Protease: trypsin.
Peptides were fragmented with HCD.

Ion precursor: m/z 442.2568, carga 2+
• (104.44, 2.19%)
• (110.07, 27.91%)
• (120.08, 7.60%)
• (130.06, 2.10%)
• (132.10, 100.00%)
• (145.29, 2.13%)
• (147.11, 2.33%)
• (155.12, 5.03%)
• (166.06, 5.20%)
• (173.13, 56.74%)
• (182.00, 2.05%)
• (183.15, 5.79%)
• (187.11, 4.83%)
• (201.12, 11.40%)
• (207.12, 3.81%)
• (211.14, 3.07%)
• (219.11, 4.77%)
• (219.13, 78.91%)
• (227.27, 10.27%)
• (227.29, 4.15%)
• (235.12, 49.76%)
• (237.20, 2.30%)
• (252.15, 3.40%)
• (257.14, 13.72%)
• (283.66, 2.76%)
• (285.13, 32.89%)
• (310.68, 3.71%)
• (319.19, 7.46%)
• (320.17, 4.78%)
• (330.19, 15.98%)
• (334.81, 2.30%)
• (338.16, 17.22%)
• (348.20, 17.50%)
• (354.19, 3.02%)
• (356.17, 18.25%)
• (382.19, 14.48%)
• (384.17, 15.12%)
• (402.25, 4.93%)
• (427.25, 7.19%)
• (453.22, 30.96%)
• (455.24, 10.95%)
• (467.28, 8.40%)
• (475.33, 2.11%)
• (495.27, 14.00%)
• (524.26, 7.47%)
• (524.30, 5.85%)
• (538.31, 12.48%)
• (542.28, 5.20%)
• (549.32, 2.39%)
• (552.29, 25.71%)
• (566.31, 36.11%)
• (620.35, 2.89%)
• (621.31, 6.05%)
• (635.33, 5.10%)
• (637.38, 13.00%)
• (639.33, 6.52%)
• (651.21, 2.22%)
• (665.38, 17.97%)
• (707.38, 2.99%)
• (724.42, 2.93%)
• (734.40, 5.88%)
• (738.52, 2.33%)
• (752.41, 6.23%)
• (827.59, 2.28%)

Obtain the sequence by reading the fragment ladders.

The precursor's neutral mass is 882.499 Da, given m/z 442.2568 and charge 2+.

b series read N-terminus first; origin at a proton (1.007):
b2 211.14: +210.13 = a gap that fits L/I + P (order open)
b3 348.20: +137.06 = H
b4 495.27: +147.07 = F
b5 566.31: +71.04 = A
b6 665.38: +99.07 = V
b7 752.41: +87.03 = S
MH+ less water exceeds the last b ion by 113.09, corresponding to L/I

Partial sequence: <gap 210.13>HFAVSL. Leu and Ile weigh the same, so both are written L.

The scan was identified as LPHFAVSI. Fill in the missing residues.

210.13 Da is LP, whose residues add up to 210.137.
The whole peptide comes to 882.496 Da, against 882.499 measured.

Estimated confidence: 0.99
Annotation:
110.07 → imm. H
120.08 → imm. F
132.10 → y1
183.15 → a2
187.11 → internal VS
201.12 → y2-H2O
207.12 → internal PH-CO
211.14 → b2
219.11 → internal FA
219.13 → y2
235.12 → internal PH
257.14 → internal HF-CO
283.66 → b5(2+)
285.13 → internal HF
330.19 → b3-H2O
348.20 → b3
356.17 → internal HFA
382.19 → internal PHF
453.22 → internal PHFA
455.24 → internal HFAV
467.28 → a4
495.27 → b4
538.31 → a5
552.29 → internal PHFAV
566.31 → b5
637.38 → a6
639.33 → internal PHFAVS
665.38 → b6
724.42 → a7
734.40 → b7-H2O
752.41 → b7